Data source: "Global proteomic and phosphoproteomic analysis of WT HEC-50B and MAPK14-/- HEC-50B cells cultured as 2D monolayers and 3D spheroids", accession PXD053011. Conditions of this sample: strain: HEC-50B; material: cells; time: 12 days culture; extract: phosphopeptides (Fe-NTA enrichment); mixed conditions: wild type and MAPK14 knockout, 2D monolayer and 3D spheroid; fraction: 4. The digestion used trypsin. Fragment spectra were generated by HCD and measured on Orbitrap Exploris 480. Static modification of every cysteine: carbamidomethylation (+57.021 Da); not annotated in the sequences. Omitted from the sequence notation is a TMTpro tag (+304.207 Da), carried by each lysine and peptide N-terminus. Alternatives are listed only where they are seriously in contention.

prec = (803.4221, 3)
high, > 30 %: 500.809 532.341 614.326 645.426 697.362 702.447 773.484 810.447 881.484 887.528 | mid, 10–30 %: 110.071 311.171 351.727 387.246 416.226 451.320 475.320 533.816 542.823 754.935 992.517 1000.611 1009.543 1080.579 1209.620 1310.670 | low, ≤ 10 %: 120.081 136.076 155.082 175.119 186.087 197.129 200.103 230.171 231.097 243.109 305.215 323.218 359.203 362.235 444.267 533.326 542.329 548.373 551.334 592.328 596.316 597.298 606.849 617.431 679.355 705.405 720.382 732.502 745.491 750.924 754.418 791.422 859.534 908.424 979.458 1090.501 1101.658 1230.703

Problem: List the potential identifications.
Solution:
#1 GLGLGANLTEAQALT[+79.9663]PTGPSR | 0.99

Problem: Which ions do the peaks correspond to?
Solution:
155.082,int. GP
175.119,y1
186.087,int. AN
200.103,y4-NH3^2
231.097,int. TE
243.109,int. GAN
305.215,tag ion
359.203,y3
362.235,b1
416.226,y4
475.320,b2
532.341,b3
596.316,y6-H2O
597.298,y6-NH3
614.326,y6
617.431,a4
645.426,b4
697.362,y7-H3PO4
702.447,b5
745.491,a6
773.484,b6
810.447,y8-H3PO4
859.534,a7
881.484,y9-H3PO4
887.528,b7
908.424,y8
979.458,y9
1000.611,b8
1009.543,y10-H3PO4
1080.579,y11-H3PO4
1090.501,y10-NH3
1101.658,b9
1209.620,y12-H3PO4
1230.703,b10
1310.670,y13-H3PO4

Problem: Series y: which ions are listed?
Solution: y1, y3, y4, y6, y8 and y9.